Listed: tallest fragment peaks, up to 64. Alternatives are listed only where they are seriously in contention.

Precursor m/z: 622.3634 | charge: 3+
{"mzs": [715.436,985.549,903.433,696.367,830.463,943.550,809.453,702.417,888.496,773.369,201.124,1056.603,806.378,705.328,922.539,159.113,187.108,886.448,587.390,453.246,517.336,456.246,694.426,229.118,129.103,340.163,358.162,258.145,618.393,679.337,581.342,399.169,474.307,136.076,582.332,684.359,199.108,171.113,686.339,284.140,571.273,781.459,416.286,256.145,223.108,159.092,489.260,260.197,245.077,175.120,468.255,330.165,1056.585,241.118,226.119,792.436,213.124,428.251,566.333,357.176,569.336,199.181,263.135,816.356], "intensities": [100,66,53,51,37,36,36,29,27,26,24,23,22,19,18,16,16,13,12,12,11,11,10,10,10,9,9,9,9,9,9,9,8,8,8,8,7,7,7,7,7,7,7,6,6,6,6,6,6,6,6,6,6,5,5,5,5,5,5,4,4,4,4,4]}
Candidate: DIKPQNLLLDPTTGVLK [0.99]
Modified residues: none; Elemental formula: C84H145N21O26; Monoisotopic mass: 1864.0670 Da; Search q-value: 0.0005; Source protein: Protein kinase domain-containing protein (SMACR_04408, A0A8S8ZN98); Residues: 160-176; Species: Sordaria macrospora; Measured neutral mass: 1864.068 Da; Residues whose order the peaks leave open: D1-I2, K3-Q5, P11-T12, G14-V15, L16-K17
Fragment matches: 129.103: y1-18 | 201.124: a2 | 229.118: b2 | 258.145: internal TGV | 260.197: y2 | 340.163: internal PQN | 357.176: internal PTTG | 416.286: y4 | 453.246: internal PQNL | 456.246: internal PTTGV | 468.255: internal KPQN | 517.336: y5 | 566.333: internal PQNLL | 582.332: b5 | 679.337: b6-17 | 696.367: b6 | 715.436: y7 | 781.459: a7 | 792.436: b7-17 | 809.453: b7 | 830.463: y8 | 922.539: b8 | 943.550: y9

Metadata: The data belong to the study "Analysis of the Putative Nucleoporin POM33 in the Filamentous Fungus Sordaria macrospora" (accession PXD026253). The sample was taken from Sordaria macrospora. Digestion: trypsin. Instrument: Q Exactive HF. Fragment m/z values are singly charged equivalents where a charge could be assigned, and as recorded otherwise.